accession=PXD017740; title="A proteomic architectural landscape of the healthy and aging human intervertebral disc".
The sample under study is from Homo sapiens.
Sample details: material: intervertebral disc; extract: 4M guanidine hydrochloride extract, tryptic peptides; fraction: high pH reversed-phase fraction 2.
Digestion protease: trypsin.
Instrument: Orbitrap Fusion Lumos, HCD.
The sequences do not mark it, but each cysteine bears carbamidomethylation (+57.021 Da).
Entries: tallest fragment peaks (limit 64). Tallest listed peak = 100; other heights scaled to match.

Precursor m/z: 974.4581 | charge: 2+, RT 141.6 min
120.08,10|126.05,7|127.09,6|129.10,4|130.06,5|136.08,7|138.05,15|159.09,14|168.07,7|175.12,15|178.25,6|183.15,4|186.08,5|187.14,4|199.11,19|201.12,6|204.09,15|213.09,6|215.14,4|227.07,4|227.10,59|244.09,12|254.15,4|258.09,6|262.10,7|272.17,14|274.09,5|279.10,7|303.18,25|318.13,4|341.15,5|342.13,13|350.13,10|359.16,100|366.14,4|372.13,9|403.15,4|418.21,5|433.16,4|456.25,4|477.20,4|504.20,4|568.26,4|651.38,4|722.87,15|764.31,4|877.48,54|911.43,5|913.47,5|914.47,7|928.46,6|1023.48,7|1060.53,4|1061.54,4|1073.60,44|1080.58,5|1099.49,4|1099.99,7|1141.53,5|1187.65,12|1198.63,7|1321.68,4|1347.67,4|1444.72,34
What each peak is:
| m/z | ion |
|---|---|
| 136.08 | Y immonium |
| 175.12 | y1 |
| 372.13 | internal PCN |
| 403.15 | b4 |
| 433.16 | internal SDET |
| 477.20 | internal PESY |
| 504.20 | b5 |
| 568.26 | internal PCNPV |
| 651.38 | y5 |
| 722.87 | y12^2+ |
| 877.48 | y7 |
| 1073.60 | y9 |
| 1187.65 | y10 |
| 1347.67 | y11 |
| 1444.72 | y12 |
Assignment: ASDETPCNPVPESYLIR - 99%
PTMs: only the fixed ones; Formula: C83H130N22O30S; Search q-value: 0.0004; Organism: Homo sapiens; Neutral mass: 1946.902 Da